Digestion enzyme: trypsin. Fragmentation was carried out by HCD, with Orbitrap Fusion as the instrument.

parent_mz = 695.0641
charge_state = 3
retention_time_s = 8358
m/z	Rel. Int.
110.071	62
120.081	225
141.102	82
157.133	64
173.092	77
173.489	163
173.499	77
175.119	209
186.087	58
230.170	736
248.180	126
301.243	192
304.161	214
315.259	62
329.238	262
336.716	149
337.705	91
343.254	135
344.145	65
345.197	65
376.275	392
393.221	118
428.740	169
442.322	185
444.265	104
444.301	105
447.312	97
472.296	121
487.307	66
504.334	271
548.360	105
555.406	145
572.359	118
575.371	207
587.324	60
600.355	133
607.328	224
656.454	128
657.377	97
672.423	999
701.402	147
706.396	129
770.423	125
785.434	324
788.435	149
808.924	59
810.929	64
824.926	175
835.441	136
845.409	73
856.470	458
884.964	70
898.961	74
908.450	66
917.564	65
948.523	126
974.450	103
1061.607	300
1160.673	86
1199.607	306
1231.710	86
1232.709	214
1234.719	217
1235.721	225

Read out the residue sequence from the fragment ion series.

The precursor has m/z 695.0641 and charge 3+, which gives a neutral mass of 2082.170 Da.

The y-ion series, read from the C-terminus, with a start of 19.018 (water plus a proton):
y1 376.275: +357.257 = K(+229.16)
y2 504.334: +128.059 = Q
y3 575.371: +71.037 = A
y4 672.423: +97.052 = P
Final y -> MH+: 1410.75 = an open gap

Reading the b ions from the N-terminus, with a proton (1.007) as the start:
b1 343.254: +342.247 = L/I with the terminal +229.16
b2 472.296: +129.042 = E
b3 600.355: +128.059 = Q
b4 657.377: +57.022 = G
b5 785.434: +128.057 = Q
b6 856.470: +71.036 = A
b? 1199.607: +343.137 = an open gap

Across the two ladders, b 1199.607 to the complement of y 672.423: 212.16 = maybe L/I + V; order not shown

Result: [+229.1629]-LEQGQA[343.137][212.16]PAQK[+229.1629], incomplete where a mass is shown. Leu and Ile weigh the same, so both are written L.

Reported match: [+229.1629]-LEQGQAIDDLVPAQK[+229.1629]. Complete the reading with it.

The gap of 343.137 is IDD, calculated 343.138.
The gap of 212.16 is LV, calculated 212.152.
Peptide mass: 2082.173 Da (calculated).

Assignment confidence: 99%
Peak annotations: y1 at 376.275 | y2 at 504.334 | y3 at 575.371 | y4 at 672.423 | y4++ at 336.716 | b1 at 343.254 | b2 at 472.296 | b3 at 600.355 | b4 at 657.377 | b5 at 785.434 | b6 at 856.470 | b9 at 1199.607 | y2-NH3 at 487.307 | a1 at 315.259 | a2 at 444.301 | a3 at 572.359 | internal-IDD at 344.145 | tag ion at 230.170
Probable second peptide in the scan: [+229.1629]-VLITFNQGLR, charge 2, m/z 695.42; its peaks: y1 at 175.119 | b2 at 442.322 | b3 at 555.406 | y5 at 587.324 | b4 at 656.454 | y7 at 835.441 | b6 at 917.564 | y8 at 948.523 | y9 at 1061.607